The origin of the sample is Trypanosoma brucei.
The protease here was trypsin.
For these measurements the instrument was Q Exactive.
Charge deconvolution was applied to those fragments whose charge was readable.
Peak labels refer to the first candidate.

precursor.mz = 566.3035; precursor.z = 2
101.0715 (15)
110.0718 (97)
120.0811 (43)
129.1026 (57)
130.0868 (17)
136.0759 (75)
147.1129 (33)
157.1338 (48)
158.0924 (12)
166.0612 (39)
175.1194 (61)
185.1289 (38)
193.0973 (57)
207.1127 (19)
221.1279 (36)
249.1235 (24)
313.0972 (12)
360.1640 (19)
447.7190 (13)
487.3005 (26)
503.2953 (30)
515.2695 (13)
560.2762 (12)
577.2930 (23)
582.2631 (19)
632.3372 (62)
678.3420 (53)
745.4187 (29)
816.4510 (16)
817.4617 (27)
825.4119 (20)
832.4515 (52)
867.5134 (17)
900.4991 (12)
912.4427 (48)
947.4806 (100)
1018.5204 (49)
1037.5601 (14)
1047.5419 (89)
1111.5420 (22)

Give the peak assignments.
y(1) +R (175.1194), y(4) +VQT (503.2953), y(5) +E (632.3372), y(6) +L (745.4187), y(7) +S (832.4515), y(8) +D (947.4806), y(9) +A (1018.5204), b(2) +IA (185.1289), y(1)-NH3 (158.0924), a(2) (157.1338), immonium Q (101.0715)

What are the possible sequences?
IADSLEVQTR 99%